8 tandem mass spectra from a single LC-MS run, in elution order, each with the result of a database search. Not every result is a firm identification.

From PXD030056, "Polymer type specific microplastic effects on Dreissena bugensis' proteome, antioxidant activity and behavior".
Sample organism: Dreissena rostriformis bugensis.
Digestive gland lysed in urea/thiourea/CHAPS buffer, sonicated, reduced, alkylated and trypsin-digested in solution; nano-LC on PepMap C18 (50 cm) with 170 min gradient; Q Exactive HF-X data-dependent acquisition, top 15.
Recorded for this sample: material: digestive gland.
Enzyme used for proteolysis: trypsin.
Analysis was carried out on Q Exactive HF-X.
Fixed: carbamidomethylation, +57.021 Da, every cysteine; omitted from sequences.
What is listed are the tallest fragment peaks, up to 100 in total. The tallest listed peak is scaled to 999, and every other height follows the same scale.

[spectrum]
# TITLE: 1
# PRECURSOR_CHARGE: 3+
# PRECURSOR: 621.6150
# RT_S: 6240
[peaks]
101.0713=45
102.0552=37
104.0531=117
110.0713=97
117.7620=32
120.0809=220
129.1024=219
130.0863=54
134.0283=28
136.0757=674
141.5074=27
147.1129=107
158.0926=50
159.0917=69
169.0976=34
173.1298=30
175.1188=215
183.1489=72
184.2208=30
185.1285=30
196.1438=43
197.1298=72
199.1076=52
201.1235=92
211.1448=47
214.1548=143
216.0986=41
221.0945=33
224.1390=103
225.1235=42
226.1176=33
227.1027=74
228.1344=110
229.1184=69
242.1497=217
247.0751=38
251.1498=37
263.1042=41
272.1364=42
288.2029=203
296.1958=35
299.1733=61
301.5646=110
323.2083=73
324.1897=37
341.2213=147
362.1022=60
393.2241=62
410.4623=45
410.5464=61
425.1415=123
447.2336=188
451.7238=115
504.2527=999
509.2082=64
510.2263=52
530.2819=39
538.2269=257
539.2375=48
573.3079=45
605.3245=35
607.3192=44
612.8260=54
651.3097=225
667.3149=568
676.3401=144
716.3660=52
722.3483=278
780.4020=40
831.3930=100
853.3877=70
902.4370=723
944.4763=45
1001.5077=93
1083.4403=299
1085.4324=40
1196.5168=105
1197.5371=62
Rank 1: N[Deamidated]GDHILAMDDLYGGTNR [almost certain, 98%]
Formula: C77H119N23O29S | From protein: cystathionine gamma-lyase (DPMN_174791, A0A9D4E7T7) | Protein positions: 95-111 | Measured neutral mass: 1861.823 Da | Residues the ladder does not order: N1-H4, G14-N16
Interpreted peaks: M immonium at 104.0531, H immonium at 110.0713, Y immonium at 136.0757, y1-NH3 at 158.0926, y1 at 175.1188, LA internal at 185.1285, DL-CO internal at 201.1235, TN internal at 216.0986, DL internal at 229.1184, MD internal at 247.0751, HI internal at 251.1498, y2-NH3 at 272.1364, MDD internal at 362.1022, b4 at 425.1415, y4 at 447.2336, y5 at 504.2527, b5 at 538.2269, b6 at 651.3097, y6 at 667.3149, b7 at 722.3483, y7 at 780.4020, b8 at 853.3877, b10 at 1083.4403, b11 at 1196.5168

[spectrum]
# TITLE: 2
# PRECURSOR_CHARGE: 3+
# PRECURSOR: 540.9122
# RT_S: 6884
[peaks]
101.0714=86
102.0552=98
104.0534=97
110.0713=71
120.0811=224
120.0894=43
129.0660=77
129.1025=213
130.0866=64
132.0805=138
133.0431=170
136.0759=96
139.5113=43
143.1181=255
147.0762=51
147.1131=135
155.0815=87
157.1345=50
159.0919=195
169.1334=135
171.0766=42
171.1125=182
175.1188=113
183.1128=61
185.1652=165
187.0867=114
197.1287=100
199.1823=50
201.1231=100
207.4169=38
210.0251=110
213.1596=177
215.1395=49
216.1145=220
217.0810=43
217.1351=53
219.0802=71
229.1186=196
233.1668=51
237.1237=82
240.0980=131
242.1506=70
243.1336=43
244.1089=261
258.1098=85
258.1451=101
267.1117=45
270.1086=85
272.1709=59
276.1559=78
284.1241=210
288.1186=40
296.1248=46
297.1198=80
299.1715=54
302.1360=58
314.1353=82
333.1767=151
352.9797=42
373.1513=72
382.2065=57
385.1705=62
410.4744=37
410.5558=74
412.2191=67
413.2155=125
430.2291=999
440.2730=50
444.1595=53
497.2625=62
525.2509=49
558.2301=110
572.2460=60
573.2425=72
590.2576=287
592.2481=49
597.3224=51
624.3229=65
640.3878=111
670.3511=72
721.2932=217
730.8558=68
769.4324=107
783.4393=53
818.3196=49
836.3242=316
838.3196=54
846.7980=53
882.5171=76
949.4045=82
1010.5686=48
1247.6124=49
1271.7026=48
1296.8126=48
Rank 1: GWEQGLLDMCPGEK via the M+1 peak [almost certain, 99%]
Formula: C69H106N18O23S2 | From protein: peptidylprolyl isomerase (DPMN_182444, A0A9D4DE77) | Protein positions: 83-96 | Measured neutral mass: 1619.715 Da (M+1 peak) | Residues the ladder does not order: G1-W2, Q4-G5
Interpreted peaks: Q immonium at 101.0714, E immonium at 102.0552, M immonium at 104.0534, y1-H2O at 129.1025, y1-NH3 at 130.0866, C(cam) immonium at 133.0431, y1 at 147.1131, W immonium at 159.0919, a2 at 216.1145, b2 at 244.1089, y2-H2O at 258.1451, y2 at 276.1559, PGE internal at 284.1241, QGL internal at 299.1715, y3 at 333.1767, b3 at 373.1513, y4-H2O at 412.2191, y4 at 430.2291, b5 at 558.2301, y5-H2O at 572.2460, y5-NH3 at 573.2425, y5 at 590.2576, y6 at 721.2932, y7-H2O at 818.3196, y7 at 836.3242, y8 at 949.4045

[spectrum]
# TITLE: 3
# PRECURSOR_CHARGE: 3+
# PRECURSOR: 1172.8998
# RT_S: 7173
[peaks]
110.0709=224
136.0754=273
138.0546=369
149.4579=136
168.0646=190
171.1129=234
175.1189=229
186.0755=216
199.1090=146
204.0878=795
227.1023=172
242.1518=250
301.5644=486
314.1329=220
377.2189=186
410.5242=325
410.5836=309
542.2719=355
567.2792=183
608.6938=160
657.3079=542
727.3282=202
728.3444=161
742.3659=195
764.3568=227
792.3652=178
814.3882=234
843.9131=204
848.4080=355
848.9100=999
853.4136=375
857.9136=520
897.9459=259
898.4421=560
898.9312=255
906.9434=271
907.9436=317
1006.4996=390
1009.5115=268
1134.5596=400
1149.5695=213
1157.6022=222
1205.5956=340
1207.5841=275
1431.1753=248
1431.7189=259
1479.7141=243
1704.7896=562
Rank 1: GIAYHN[Deamidated]GVERVDNTVSVPESWAQFTNNNIQR [about even, 50%]; else GIAYHNGVERVDN[Deamidated]TVSVPESWAQFTNNNIQR [less likely, 20%]; else something else [less likely, 30%]
The doubt is over which residue is modified.
Measured neutral mass: 3515.678 Da
Interpreted peaks under the best match: H immonium at 110.0709, Y immonium at 136.0754, b2 at 171.1129, y1 at 175.1189, PE-CO internal at 199.1090, PE internal at 227.1023, b3 at 242.1518, PES internal at 314.1329, b5 at 542.2719, b6 at 657.3079, b14^2+ at 764.3568, y14-H2O^2+ at 843.9131, b16-H2O^2+ at 848.4080, b16-NH3^2+ at 848.9100, b17-H2O^2+ at 897.9459, b17-NH3^2+ at 898.4421, b17^2+ at 906.9434, y8 at 1006.4996, y9 at 1134.5596, y10 at 1205.5956, y26-NH3^2+ at 1479.7141, y14 at 1704.7896

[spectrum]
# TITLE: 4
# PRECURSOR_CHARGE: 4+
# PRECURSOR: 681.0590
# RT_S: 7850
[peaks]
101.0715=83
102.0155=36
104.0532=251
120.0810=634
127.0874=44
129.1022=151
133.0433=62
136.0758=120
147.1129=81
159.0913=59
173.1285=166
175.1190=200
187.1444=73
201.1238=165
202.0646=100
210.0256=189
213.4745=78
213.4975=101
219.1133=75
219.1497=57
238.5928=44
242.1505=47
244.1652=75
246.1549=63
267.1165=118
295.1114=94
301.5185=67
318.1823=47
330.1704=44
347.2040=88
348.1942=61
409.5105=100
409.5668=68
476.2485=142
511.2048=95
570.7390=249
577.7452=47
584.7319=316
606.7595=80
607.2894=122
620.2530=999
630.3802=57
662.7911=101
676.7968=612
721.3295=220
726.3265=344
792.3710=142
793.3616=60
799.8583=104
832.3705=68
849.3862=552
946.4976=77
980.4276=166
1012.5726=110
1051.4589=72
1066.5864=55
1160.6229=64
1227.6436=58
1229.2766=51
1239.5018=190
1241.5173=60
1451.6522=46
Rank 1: SIHDDHSDNFAIVFAAMGANMETAR via the M+1 peak [almost certain, 99%]
Formula: C115H174N34O39S2 | From protein: Vacuolar proton pump subunit B (DPMN_165853, A0A9D4EXM6) | Protein positions: 211-235 | Measured neutral mass: 2720.207 Da (M+1 peak) | Residues the ladder does not order: S1-I2, H3-N9
Interpreted peaks: M immonium at 104.0532, F immonium at 120.0810, a2 at 173.1285, y1 at 175.1190, b2 at 201.1238, FA internal at 219.1133, y2 at 246.1549, VFA internal at 318.1823, y3 at 347.2040, y4 at 476.2485, b9^2+ at 511.2048, b10^2+ at 584.7319, y5 at 607.2894, b11^2+ at 620.2530, b12^2+ at 676.7968, y6 at 721.3295, b13^2+ at 726.3265, y7 at 792.3710, b14^2+ at 799.8583, y8-NH3 at 832.3705, y8 at 849.3862, y9 at 980.4276, y10 at 1051.4589, b11 at 1239.5018, b13 at 1451.6522

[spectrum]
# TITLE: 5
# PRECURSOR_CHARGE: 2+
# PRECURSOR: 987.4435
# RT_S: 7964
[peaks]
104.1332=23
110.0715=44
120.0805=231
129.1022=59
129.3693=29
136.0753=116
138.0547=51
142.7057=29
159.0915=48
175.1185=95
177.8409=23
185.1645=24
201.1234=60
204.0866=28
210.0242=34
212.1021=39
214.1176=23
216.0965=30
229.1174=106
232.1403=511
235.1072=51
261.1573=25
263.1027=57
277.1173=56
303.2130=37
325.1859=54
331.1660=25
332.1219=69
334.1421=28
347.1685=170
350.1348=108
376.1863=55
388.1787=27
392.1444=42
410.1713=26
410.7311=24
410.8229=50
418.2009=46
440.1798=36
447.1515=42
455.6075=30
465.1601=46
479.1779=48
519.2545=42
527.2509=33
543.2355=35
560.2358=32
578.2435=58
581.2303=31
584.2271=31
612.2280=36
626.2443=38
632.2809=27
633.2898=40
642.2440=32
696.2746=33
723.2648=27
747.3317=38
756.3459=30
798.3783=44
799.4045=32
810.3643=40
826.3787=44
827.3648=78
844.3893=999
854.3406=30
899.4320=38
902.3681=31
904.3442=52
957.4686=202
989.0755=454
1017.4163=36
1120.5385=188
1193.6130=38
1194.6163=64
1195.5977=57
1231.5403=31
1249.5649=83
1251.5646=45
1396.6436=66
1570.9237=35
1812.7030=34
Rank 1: IDFSDFEYIPNNTAN[Deamidated]GR [almost certain, 99%]
Formula: C87H124N22O31 | Measured neutral mass: 1972.872 Da | Residues the ladder does not order: I1-D2
Interpreted peaks: F immonium at 120.0805, Y immonium at 136.0753, y1 at 175.1185, a2 at 201.1234, PN internal at 212.1021, NT internal at 216.0965, b2 at 229.1174, y2 at 232.1403, FS internal at 235.1072, DF internal at 263.1027, FE internal at 277.1173, IPN internal at 325.1859, DFS-H2O internal at 332.1219, y3 at 347.1685, DFS internal at 350.1348, b3 at 376.1863, DFE internal at 392.1444, y4 at 418.2009, FEY internal at 440.1798, DFSD internal at 465.1601, SDFE internal at 479.1779, y5 at 519.2545, b5-H2O at 560.2358, b5 at 578.2435, y6 at 633.2898, y7 at 747.3317, y13^2+ at 756.3459, y8-H2O at 826.3787, y8-NH3 at 827.3648, y8 at 844.3893, b7 at 854.3406, y9 at 957.4686, b8 at 1017.4163, y10 at 1120.5385, y11 at 1249.5649, y12 at 1396.6436

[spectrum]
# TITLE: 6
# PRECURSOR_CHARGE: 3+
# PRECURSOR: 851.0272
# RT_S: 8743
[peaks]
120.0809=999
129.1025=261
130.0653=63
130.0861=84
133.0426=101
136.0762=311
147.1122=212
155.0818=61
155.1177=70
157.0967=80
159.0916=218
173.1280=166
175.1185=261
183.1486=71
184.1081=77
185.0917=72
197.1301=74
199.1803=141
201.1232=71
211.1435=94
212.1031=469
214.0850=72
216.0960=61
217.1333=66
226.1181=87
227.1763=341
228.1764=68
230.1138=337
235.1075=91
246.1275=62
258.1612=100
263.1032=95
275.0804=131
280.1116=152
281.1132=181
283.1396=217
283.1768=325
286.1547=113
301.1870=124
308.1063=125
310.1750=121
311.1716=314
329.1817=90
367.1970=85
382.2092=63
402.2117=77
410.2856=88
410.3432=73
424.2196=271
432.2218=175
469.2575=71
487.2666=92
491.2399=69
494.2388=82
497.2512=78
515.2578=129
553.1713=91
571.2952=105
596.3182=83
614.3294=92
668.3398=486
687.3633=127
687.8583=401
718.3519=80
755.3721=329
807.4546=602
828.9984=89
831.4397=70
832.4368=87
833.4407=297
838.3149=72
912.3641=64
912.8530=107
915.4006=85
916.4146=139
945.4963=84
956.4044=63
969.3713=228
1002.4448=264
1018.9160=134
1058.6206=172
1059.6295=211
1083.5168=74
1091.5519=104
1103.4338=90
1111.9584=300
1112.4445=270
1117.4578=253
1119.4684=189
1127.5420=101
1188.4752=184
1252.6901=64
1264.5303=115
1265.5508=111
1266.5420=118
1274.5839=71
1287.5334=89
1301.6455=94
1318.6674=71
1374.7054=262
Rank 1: AGTVWVNCYDVFDSCSPFGGYK and a sodium ion in place of a proton (+21.982 Da), position not fixed by the fragments [highly likely, 90%]
From protein: aldehyde dehydrogenase (NAD(+)) (DPMN_103504, A0A9D4HA63) | Protein positions: 468-489 | Measured neutral mass: 2550.060 Da
Interpreted peaks: F immonium at 120.0809, y1-H2O at 129.1025, y1-NH3 at 130.0861, C(cam) immonium at 133.0426, Y immonium at 136.0762, y1 at 147.1122, SP-CO internal at 157.0967, W immonium at 159.0916, TV-CO internal at 173.1280, SP internal at 185.0917, TV internal at 201.1232, b3-H2O at 212.1031, b3 at 230.1138, FD-CO internal at 235.1075, VW-CO internal at 258.1612, FD internal at 263.1032, NC internal at 275.0804, VW internal at 286.1547, a4 at 301.1870, y2 at 310.1750, b4-H2O at 311.1716, b4 at 329.1817, y3 at 367.1970, y4 at 424.2196, a5 at 487.2666, b5-H2O at 497.2512, b5 at 515.2578, y5 at 571.2952, b6-H2O at 596.3182, b6 at 614.3294, y6 at 668.3398, y7 at 755.3721, y15^2+ at 912.3641, y8 at 915.4006, y16^2+ at 969.3713, y9 at 1002.4448, y17^2+ at 1018.9160, y18-NH3^2+ at 1103.4338, y18^2+ at 1111.9584, y10 at 1117.4578, b10 at 1188.4752, y11 at 1264.5303, b11 at 1287.5334

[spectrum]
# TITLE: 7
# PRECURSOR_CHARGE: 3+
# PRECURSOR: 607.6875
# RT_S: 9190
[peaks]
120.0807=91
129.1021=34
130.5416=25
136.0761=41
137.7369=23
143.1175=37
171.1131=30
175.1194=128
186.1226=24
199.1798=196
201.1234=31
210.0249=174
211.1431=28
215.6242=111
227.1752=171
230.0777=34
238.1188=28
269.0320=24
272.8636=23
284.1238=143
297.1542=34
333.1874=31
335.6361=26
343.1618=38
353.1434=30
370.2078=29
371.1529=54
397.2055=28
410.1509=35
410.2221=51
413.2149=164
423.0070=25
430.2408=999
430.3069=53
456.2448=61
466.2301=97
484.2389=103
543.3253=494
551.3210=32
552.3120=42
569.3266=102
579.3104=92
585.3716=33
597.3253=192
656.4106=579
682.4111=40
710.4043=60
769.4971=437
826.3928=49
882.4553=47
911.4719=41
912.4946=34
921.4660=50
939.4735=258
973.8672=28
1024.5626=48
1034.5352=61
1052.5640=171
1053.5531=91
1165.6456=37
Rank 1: unassigned
Measured neutral mass: 1820.041 Da

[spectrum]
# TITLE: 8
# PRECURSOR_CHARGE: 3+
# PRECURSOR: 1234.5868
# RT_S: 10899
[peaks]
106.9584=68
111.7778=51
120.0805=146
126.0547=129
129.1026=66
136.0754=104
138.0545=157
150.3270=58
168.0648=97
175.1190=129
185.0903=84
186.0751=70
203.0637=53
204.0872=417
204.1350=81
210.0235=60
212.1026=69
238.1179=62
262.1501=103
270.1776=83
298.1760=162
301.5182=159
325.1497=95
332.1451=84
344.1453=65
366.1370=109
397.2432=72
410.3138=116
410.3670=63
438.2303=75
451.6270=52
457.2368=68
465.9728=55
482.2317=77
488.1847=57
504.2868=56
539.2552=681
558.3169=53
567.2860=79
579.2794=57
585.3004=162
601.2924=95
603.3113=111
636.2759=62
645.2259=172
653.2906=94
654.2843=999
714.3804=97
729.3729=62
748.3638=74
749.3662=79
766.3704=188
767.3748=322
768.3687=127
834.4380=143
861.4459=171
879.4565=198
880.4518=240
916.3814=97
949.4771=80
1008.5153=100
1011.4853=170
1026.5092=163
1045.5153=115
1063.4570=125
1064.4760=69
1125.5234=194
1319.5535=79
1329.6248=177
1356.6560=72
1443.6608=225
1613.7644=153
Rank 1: FSGPTLYIFPSCQGDSALFGINGFNMLIN[Deamidated]GGYSR [highly likely, 90%]
Formula: C168H245N41O50S2 | From protein: Microtubule-associated protein futsch (DPMN_103399, A0A9D4H9P8) | Protein positions: 201-234 | Measured neutral mass: 3700.739 Da | Residues the ladder does not order: F1-L6, P10-F19, G20-I21, G23-F24, G31-Y32
Interpreted peaks: F immonium at 120.0805, Y immonium at 136.0754, y1 at 175.1190, PS internal at 185.0903, DS internal at 203.0637, y2 at 262.1501, y4 at 482.2317, y5 at 539.2552, b6-H2O at 585.3004, b6 at 603.3113, y6-H2O at 636.2759, PSCQGD internal at 645.2259, y6 at 654.2843, b7-H2O at 748.3638, y7-H2O at 749.3662, b7 at 766.3704, y7 at 767.3748, b8-H2O at 861.4459, b8 at 879.4565, y8 at 880.4518, b9-H2O at 1008.5153, y9 at 1011.4853, b9 at 1026.5092, y10 at 1125.5234, y12 at 1329.6248, y13 at 1443.6608, y15 at 1613.7644